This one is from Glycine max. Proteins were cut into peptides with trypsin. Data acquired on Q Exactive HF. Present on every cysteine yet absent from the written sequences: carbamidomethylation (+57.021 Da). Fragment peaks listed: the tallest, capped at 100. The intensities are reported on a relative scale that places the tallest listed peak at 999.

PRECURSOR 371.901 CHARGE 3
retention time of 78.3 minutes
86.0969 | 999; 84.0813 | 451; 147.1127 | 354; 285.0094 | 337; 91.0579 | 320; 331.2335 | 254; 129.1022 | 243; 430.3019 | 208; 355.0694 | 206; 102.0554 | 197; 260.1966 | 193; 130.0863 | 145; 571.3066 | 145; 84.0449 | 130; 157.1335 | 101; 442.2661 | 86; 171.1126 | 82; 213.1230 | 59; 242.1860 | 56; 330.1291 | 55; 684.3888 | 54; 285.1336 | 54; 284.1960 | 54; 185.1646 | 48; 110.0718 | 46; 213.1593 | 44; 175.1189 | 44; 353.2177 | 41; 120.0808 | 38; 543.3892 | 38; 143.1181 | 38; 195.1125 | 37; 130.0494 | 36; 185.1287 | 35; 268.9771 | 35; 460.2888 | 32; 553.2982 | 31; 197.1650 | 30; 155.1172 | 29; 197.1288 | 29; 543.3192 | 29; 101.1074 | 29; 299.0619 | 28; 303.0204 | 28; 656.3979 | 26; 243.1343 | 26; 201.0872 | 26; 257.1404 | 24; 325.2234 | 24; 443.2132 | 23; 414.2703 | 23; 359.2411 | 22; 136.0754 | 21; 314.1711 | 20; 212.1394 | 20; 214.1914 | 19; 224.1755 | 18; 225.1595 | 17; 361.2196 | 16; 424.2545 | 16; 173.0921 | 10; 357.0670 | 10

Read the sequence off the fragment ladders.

The 3+ precursor ion, m/z 371.901, has neutral mass 1112.681 Da.

Reading the y ions from the C-terminus, with water plus a proton (19.018) as the start:
y1 147.1127: +128.0949 = K
y2 260.1966: +113.0839 = L/I
y3 331.2335: +71.0369 = A
y4 430.3019: +99.0684 = V
y5 543.3892: +113.0873 = L/I
Subtract the last y ion from the whole peptide (MH+): 570.30 = an unresolved gap

Stepping through the b ions from the N-terminus, beginning from a proton (1.007):
b2 242.1860: +241.1787 = a gap (could be K + L/I, in either order)
b4 442.2661: +200.0801 = a gap (could be A + E, in either order)
b5 571.3066: +129.0405 = E
b6 684.3888: +113.0822 = L/I

From these steps alone: [gap 241.1787][gap 200.0801]ELVALK. Read L as L or I.

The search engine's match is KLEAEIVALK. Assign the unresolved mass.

The gap of 241.1787 is KL, calculated 241.179.
The gap of 200.0801 is EA, calculated 200.080.
Its calculated mass is 1112.681 Da, and the precursor gives 1112.681.

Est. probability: 99%
Fragment assignments: [(84.0449, "imm. E-H2O"), (84.0813, "imm. K-NH3"), (86.0969, "imm. L/I"), (101.1074, "a1"), (102.0554, "imm. E"), (129.1022, "y1-H2O"), (130.0863, "y1-NH3"), (143.1181, "int(VA-CO)"), (147.1127, "y1"), (157.1335, "int(AL-CO)"), (171.1126, "int(VA)"), (173.0921, "int(EA-CO)"), (185.1287, "int(AL)"), (185.1646, "int(IV-CO)"), (201.0872, "int(EA)"), (213.1230, "b4-NH3 2+"), (213.1593, "int(IV)"), (214.1914, "a2"), (224.1755, "b2-H2O"), (225.1595, "b2-NH3"), (242.1860, "b2"), (243.1343, "int(LE)"), (260.1966, "y2"), (284.1960, "int(IVA)"), (314.1711, "int(LEA)"), (330.1291, "int(EAE)"), (331.2335, "y3"), (353.2177, "b3-H2O"), (414.2703, "a4"), (424.2545, "b4-H2O"), (430.3019, "y4"), (442.2661, "b4"), (443.2132, "int(LEAE)"), (543.3892, "y5"), (553.2982, "b5-H2O"), (571.3066, "b5"), (656.3979, "a6"), (684.3888, "b6")]